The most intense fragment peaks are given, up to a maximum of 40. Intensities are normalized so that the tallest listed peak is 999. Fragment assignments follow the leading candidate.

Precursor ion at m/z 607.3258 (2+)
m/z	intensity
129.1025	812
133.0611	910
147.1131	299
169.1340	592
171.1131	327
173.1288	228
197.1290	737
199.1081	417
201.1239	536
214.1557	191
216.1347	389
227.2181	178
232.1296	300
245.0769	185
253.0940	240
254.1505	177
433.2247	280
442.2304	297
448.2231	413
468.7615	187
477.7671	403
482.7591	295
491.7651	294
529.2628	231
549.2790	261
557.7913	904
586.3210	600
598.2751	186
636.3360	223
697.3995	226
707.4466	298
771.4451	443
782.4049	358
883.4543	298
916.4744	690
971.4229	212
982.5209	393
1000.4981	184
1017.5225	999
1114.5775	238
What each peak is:
ion	m/z
y1	133.06
y2	232.13
y6	586.32
y9	916.47
y10	1017.52
y11	1114.58
y11++	557.79
b2	197.13
b8	782.40
b10	982.52
b10++	491.77
y10-NH3	1000.50
y11-NH3++	549.28
b10-H2O++	482.76
a2	169.13
internal PT-CO	171.11
internal VT-CO	173.13
internal PT	199.11
internal VT	201.12
internal PGV	254.15
internal PTSDK	529.26
Suggested sequence: VPTSDKPGVTVN [0.95]
Mods: none | Chemical formula: C52H88N14O19 | Precursor error: +1.7 ppm | Bond coverage: 7 of 11 | Measured neutral mass: 1212.637 Da | Peptide ends: one end was not made by the enzyme | Residues whose order the peaks leave open: S4-K6, P7-G8, V9-T10

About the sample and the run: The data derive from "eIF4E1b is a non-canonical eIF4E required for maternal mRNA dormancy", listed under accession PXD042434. Species sampled: Danio rerio. Proteins were subjected to digestion with trypsin. Acquired with HCD fragmentation.